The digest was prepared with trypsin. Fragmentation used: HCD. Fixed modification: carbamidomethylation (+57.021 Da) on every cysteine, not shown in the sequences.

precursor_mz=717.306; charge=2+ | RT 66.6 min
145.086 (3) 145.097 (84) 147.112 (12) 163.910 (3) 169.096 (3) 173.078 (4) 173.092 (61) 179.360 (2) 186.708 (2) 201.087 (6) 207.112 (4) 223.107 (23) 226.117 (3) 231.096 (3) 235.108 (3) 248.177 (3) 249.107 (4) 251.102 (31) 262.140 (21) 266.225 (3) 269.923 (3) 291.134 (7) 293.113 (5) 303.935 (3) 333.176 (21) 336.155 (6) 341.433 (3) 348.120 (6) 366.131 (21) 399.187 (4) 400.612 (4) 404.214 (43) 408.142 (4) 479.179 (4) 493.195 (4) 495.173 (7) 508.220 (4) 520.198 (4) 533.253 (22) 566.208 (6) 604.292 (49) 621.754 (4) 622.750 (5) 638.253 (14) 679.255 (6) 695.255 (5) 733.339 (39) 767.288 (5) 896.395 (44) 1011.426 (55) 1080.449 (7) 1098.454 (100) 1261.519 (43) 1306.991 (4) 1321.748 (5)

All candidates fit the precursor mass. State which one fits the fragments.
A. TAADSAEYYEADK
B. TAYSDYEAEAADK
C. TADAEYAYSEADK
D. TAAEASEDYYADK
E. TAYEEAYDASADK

TAYSDYEAEAADK, listed as B. Matched ions (b and y): 5 for A, 13 for B, 5 for C, 5 for D and 7 for E.

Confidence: 99%
Annotated peaks:
a2: 145.097
y1: 147.112
b2: 173.092
internal-EA: 201.087
internal-AY-CO: 207.112
internal-YS-CO: 223.107
internal-AY: 235.108
internal-YS: 251.102
y2: 262.140
internal-YE: 293.113
y3: 333.176
b3: 336.155
internal-YSD-H2O: 348.120
internal-YSD: 366.131
y4: 404.214
internal-DYE: 408.142
internal-DYEA: 479.179
internal-YEAE: 493.195
internal-SDYE: 495.173
b5-H2O: 520.198
y5: 533.253
y6: 604.292
y11-NH3²⁺: 622.750
y7: 733.339
y8: 896.395
y9: 1011.426
y10-H2O: 1080.449
y10: 1098.454
y11: 1261.519